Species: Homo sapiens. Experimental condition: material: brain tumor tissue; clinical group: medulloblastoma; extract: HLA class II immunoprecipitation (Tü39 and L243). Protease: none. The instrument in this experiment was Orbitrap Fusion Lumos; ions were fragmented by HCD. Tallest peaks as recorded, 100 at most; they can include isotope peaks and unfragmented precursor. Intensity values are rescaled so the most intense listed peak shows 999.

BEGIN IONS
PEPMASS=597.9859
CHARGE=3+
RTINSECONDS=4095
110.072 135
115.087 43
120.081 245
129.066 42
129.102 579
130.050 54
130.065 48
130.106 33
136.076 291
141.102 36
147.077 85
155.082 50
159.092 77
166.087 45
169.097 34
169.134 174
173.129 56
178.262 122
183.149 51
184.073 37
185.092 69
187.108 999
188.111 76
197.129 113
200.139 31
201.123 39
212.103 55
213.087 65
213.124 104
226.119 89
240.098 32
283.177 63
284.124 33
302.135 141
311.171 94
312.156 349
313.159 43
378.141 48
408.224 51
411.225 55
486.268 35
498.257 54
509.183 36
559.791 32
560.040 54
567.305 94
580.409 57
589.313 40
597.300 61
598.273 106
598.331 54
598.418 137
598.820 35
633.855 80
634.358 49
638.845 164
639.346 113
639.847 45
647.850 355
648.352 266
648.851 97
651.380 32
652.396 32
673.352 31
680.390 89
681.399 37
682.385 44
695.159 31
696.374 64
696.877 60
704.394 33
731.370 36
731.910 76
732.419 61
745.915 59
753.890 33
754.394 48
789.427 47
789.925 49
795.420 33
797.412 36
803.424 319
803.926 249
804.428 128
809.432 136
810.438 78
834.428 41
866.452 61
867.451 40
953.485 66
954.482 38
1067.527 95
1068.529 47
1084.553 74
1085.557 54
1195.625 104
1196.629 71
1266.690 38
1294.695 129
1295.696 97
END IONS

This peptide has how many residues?
16 amino acid residues.

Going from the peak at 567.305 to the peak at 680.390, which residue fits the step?
That is a gap of 113.085, so it matches leucine or isoleucine (L/I) (residue mass 113.084).

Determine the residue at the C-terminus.
A (alanine).

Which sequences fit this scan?
(pyro)-QIWRIEGSNKVPVDPA, 0.99

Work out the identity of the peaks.
187.108: y2
302.135: y3
498.257: y5
567.305: b4
680.390: b5
809.432: b6
866.452: b7
953.485: b8
1067.527: b9
1195.625: b10
1294.695: b11
647.850: b11(2+)
696.374: b12(2+)
745.915: b13(2+)
803.424: b14(2+)
169.097: y2-H2O
284.124: y3-H2O
589.313: b10-H2O(2+)
638.845: b11-H2O(2+)
197.129: a2
652.396: a5
1266.690: a11
185.092: int. DP-CO
213.087: int. DP
312.156: int. PVD
411.225: int. VPVD
159.092: immonium W
188.111: y2 isotope
313.159: int. PVD isotope
639.346: b11-H2O(2+) isotope
639.847: b11-H2O(2+) 2nd isotope
648.352: b11(2+) isotope
648.851: b11(2+) 2nd isotope
681.399: b5 isotope
696.877: b12(2+) isotope
803.926: b14(2+) isotope
804.428: b14(2+) 2nd isotope
810.438: b6 isotope
867.451: b7 isotope
954.482: b8 isotope
1068.529: b9 isotope
1196.629: b10 isotope
1295.696: b11 isotope

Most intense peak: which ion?
That's y2 at m/z 187.108, in other words the last 2 residues (PA), charge 1+.